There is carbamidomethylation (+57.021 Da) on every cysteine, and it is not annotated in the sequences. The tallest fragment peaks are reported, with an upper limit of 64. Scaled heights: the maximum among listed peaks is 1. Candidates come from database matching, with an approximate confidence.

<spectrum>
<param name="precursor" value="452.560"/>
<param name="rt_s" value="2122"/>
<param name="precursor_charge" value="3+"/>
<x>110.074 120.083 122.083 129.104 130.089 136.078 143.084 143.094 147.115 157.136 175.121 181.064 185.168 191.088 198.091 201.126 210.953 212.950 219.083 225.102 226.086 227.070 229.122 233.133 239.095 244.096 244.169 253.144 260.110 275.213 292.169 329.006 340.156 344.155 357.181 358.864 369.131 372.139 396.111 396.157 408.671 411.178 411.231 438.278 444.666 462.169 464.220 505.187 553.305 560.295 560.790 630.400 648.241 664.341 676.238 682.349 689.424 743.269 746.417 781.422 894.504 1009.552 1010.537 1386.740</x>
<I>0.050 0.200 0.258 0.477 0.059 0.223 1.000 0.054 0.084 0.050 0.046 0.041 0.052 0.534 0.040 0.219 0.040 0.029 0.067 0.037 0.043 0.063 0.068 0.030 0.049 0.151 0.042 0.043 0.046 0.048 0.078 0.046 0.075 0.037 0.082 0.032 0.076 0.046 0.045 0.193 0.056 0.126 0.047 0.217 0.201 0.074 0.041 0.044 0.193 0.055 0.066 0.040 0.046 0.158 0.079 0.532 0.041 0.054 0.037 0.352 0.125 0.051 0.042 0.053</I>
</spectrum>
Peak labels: 147.115 = y_1 +K, 275.213 = y_2 +K, 438.278 = y_3 +Y, 553.305 = y_4 +D, 682.349 = y_5 +E, 781.422 = y_6 +V, 894.504 = y_7 +L, 129.104 = y_1-H2O, 130.089 = y_1-NH3, 664.341 = y_5-H2O, 136.078 = Y immonium
Proposed peptide: (+43.01)-M(+15.99)RDLVEDYKK (prob. 0.90)
Modifications: carbamylation on the N-terminus and oxidation on M1; Chemical formula: C57H94N16O20S; Explained intensity: 33%; Protein match: Keratin, type II cytoskeletal 74 (KRT74, Q7RTS7); Position in protein: 219-228; Measured neutral mass: 1354.658 Da; Order not fixed by the main ion series: M1-D3

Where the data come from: Source species: Homo sapiens. The data were collected using HCD fragmentation.